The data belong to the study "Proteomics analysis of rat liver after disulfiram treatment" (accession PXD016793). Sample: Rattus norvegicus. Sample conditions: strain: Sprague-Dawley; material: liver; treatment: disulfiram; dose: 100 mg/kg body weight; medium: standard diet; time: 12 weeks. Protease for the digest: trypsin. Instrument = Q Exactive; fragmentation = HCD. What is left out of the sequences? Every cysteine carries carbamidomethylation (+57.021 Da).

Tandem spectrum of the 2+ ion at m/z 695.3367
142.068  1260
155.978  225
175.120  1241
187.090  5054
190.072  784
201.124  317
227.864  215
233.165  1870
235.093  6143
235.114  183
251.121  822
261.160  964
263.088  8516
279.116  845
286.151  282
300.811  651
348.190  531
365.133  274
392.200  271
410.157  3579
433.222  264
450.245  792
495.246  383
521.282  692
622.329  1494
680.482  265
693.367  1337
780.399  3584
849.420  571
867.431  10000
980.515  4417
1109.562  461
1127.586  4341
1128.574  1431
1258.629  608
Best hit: MMFLSSATAFQR - 99%
Chemical formula: C61H96N16O17S2
Matched intensity: 83%
What each peak is: 175.120: y1; 201.124: internal-LS; 233.165: internal-FL-28; 235.093: a2; 251.121: internal-MF-28; 261.160: internal-FL; 263.088: b2; 279.116: internal-MF; 286.151: y2-17; 348.190: internal-FLS; 392.200: internal-MFL; 410.157: b3; 433.222: y3-17; 450.245: y3; 521.282: y4; 622.329: y5; 693.367: y6; 780.399: y7; 849.420: y8-18; 867.431: y8; 980.515: y9; 1109.562: y10-18; 1127.586: y10; 1258.629: y11